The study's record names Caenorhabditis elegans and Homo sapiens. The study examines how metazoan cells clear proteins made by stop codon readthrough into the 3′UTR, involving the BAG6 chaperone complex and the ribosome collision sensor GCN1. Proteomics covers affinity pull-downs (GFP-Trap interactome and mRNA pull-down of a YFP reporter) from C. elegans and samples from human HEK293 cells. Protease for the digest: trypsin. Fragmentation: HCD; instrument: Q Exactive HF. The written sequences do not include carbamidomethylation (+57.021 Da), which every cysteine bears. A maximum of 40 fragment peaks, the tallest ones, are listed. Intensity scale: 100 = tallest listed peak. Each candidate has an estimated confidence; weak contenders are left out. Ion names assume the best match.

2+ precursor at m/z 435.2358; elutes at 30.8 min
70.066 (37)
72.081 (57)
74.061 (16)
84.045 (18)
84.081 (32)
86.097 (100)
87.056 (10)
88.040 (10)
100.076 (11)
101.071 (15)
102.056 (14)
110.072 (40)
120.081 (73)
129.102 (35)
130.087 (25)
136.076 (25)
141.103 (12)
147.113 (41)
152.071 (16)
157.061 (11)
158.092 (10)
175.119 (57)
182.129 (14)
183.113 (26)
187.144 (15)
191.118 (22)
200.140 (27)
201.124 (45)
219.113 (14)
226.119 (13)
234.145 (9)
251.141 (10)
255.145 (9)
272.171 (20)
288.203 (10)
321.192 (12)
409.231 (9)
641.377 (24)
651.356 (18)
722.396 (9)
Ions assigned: 175.119 -> y1, 272.171 -> y2, 409.231 -> y3, 651.356 -> y5, 722.396 -> y6, 219.113 -> b2, 158.092 -> y1-NH3, 255.145 -> y2-NH3, 191.118 -> a2, 70.066 -> P immonium, 84.045 -> E-H2O immonium, 86.097 -> L/I immonium, 102.056 -> E immonium, 110.072 -> H immonium, 120.081 -> F immonium
Peptide: FAEIHPR
Posterior probability: 99%
Mods: none | Elemental formula: C40H60N12O10 | Cleavages seen: 5 of 6 | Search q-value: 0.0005 | Source protein: ACid Phosphatase family (acp-7, Q9GUF1) | Residues: 245-251 | Protein's organism: Caenorhabditis elegans | Neutral mass: 868.457 Da | Residues the ladder does not order: E3-I4